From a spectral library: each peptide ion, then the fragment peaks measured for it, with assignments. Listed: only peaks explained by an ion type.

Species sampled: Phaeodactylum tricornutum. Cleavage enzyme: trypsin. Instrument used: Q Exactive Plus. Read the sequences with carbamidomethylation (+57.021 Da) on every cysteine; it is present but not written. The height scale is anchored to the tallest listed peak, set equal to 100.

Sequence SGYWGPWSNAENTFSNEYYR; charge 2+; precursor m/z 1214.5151
175.119 56 y1+
256.144 37 int. PW-CO
274.121 8 int. WS
284.140 31 int. PW
308.125 32 b3+
338.183 28 y2+
341.160 20 int. WGP
371.173 7 int. PWS
407.168 9 int. GYW
485.216 11 int. PWSN
494.205 12 b4+
501.246 42 y3+
523.229 9 a5+
533.216 8 b5-H2O+
551.227 27 b5+
556.253 11 int. PWSNA
613.272 6 y4-NH3+
630.284 39 y4+
744.334 30 y5+
831.361 72 y6+
903.378 6 b8-H2O+
930.897 7 y15-NH3++
939.406 20 y15++
978.431 58 y7+
1079.484 45 y8+
1176.496 9 y9-NH3+
1193.520 68 y9+
1322.563 67 y10+
1393.598 63 y11+
1490.635 15 y12-NH3+
1507.642 79 y12+
1577.661 18 y13-NH3+
1594.678 100 y13+
1780.762 10 y14+
1877.802 59 y15+
1917.827 17 y16-NH3+
1934.832 57 y16+
Match confidence: 0.99

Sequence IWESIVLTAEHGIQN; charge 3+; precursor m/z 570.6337
133.060 100 y1+
159.091 62 Imm-W
243.108 39 y2-H2O+
244.092 30 y2-NH3+
261.118 9 y2+
272.174 51 a2+
300.169 55 b2+
312.153 26 int. ESI-H2O
330.165 11 int. ESI
385.148 13 int. WES-H2O
403.158 12 int. WES
429.217 11 b3+
436.228 8 int. HGIQ
439.193 7 int. TAEH
498.231 28 b4-H2O+
516.242 12 b4+
611.312 14 b5-H2O+
629.319 9 b5+
869.408 8 y8+
Match confidence: 0.99